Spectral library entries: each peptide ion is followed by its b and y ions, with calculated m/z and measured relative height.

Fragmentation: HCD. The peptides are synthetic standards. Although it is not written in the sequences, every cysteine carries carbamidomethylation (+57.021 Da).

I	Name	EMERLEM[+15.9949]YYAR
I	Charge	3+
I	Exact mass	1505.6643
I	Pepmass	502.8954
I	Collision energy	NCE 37
Peak m/z|RA|annotation
175.119|0.69|y1
205.113|0.02|y3++
246.156|0.61|y2
261.090|0.03|b2
409.219|1.00|y3
481.226|0.02|y7++
559.277|0.07|y8++
572.283|0.92|y4
623.798|0.12|y9++
659.318|0.03|b5
689.318|0.04|y10++
719.318|0.09|y5
788.361|0.07|b6
848.361|0.02|y6
935.396|0.01|b7

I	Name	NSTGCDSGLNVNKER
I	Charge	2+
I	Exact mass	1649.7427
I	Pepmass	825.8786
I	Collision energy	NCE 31
Peak m/z|RA|annotation
175.119|0.29|y1
202.082|0.32|b2
303.130|0.08|b3
304.162|0.22|y2
360.151|0.07|b4
432.257|0.16|y3
508.778|0.13|y9++
546.299|0.46|y4
566.291|0.03|y10++
635.209|0.16|b6
645.368|0.20|y5
646.307|0.15|y11++
674.817|0.53|y12++
722.241|0.05|b7
725.341|1.00|y13++
759.411|0.48|y6
768.857|0.54|y14++
779.262|0.02|b8
872.495|0.17|y7
892.346|0.04|b9
929.516|0.46|y8
1006.389|0.02|b10
1016.548|0.67|y9
1105.458|0.06|b11
1131.575|0.44|y10
1291.606|0.18|y11
1348.627|0.48|y12
1449.675|0.13|y13
1476.638|0.04|b14

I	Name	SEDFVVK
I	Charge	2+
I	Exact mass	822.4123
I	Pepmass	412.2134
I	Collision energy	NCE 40
Peak m/z|RA|annotation
147.113|0.82|y1
217.082|0.43|b2
246.181|1.00|y2
332.109|0.32|b3
345.250|0.23|y3
479.177|0.02|b4
492.318|0.16|y4
607.345|0.18|y5
736.388|0.03|y6

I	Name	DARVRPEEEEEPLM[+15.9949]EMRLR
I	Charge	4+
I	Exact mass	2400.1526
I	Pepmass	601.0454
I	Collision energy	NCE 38
Peak m/z|RA|annotation
175.119|0.62|y1
187.071|0.09|b2
222.656|0.06|y3++
288.203|0.12|y2
299.675|0.11|b5++
343.172|0.08|b3
348.201|0.03|b6++
354.525|0.02|y8+++
412.722|0.09|b7++
442.241|0.04|b4
444.304|0.03|y3
477.244|0.08|b8++
531.283|0.19|y8++
541.765|0.20|b9++
595.805|0.04|y9++
598.342|0.05|b5
606.286|0.51|b10++
660.326|0.04|y10++
670.807|1.00|b11++
719.334|0.16|b12++
775.876|0.25|b13++
789.369|0.05|y12++

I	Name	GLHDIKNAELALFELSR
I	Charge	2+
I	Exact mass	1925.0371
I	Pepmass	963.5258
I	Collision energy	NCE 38
Peak m/z|RA|annotation
175.119|0.32|y1
262.151|0.04|y2
308.172|0.34|b3
375.235|0.18|y3
423.199|1.00|b4
504.278|0.04|y4
536.283|0.22|b5
651.346|0.11|y5
764.430|0.10|y6
835.467|0.16|y7
948.551|0.21|y8
1077.594|0.20|y9
1148.631|0.30|y10
1162.621|0.04|b11
1262.674|0.42|y11
1390.769|0.41|y12
1503.853|0.18|y13

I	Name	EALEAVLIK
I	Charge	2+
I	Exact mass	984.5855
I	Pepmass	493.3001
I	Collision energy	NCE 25
Peak m/z|RA|annotation
147.113|0.29|y1
201.087|0.26|b2
260.197|0.20|y2
314.171|0.12|b3
336.718|0.02|y6++
373.281|0.40|y3
393.260|0.54|y7++
428.779|0.02|y8++
443.214|0.01|b4
472.349|0.30|y4
514.251|0.01|b5
543.386|1.00|y5
613.319|0.01|b6
672.429|0.92|y6
726.403|0.01|b7
785.513|0.41|y7
839.487|0.01|b8
856.550|0.05|y8

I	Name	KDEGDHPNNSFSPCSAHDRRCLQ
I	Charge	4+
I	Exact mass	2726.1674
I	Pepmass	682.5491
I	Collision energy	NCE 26
Peak m/z|RA|annotation
147.076|0.37|y1
244.129|0.17|b2
366.700|0.29|y5++
373.172|0.07|b3
447.191|0.21|b8++
504.212|0.08|b9++
547.729|0.11|b10++
621.263|0.11|b11++
651.793|0.07|y10++
664.779|0.09|b12++
682.639|0.99|y17+++
700.320|0.45|y11++
728.325|0.09|y18+++
743.836|0.36|y12++
785.675|0.06|y20+++
817.370|0.35|y13++
823.345|0.08|b21+++
828.689|0.33|y21+++
860.886|0.24|y14++
867.031|1.00|y22+++
917.907|0.33|y15++
974.929|0.13|y16++
998.398|0.10|b18++
1023.455|0.17|y17++

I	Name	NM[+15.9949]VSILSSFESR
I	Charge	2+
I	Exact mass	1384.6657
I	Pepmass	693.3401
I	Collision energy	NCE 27
Peak m/z|RA|annotation
175.119|0.02|y1
262.086|1.00|b2
262.151|0.09|y2
361.154|0.36|b3
391.194|0.03|y3
448.186|0.12|b4
538.262|0.06|y4
561.270|0.03|b5
625.294|0.15|y5
636.319|0.01|y11++
674.354|0.04|b6
712.326|0.54|y6
761.386|0.01|b7
825.410|0.66|y7
938.494|0.28|y8
1025.526|0.85|y9
1124.595|0.56|y10
1271.630|0.01|y11

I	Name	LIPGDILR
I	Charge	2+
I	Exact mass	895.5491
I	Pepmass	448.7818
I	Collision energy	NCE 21
Peak m/z|RA|annotation
175.119|0.01|y1
227.175|0.12|b2
288.203|0.01|y2
324.228|0.01|b3
335.698|1.00|y6++
392.240|0.01|y7++
401.287|0.01|y3
496.277|0.01|b5
516.314|0.01|y4
573.336|0.02|y5
670.388|0.40|y6
783.472|0.01|y7

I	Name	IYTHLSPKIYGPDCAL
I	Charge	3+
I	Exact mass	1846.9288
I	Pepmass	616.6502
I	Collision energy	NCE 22
Peak m/z|RA|annotation
132.102|0.37|y1
203.139|0.14|y2
277.155|0.02|b2
358.192|0.01|b6++
363.170|0.03|y3
378.202|0.01|b3
470.766|0.01|b8++
515.261|0.02|b4
567.287|0.01|y10++
575.249|0.02|y5
608.840|0.07|b10++
628.345|0.06|b5
632.271|0.05|y6
637.351|0.03|b11++
715.377|0.13|b6
743.390|0.21|b13++
786.398|0.02|y14++
795.334|0.02|y7
823.406|0.51|b14++
858.924|1.00|b15++
867.930|0.01|y15++
940.525|0.01|b8
1216.672|0.01|b10

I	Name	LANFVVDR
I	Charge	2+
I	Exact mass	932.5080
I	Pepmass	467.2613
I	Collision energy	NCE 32
Peak m/z|RA|annotation
175.119|0.68|y1
185.128|0.47|b2
299.171|0.22|b3
389.214|0.52|y3
488.283|0.69|y4
635.351|0.41|y5
749.394|1.00|y6
820.431|0.49|y7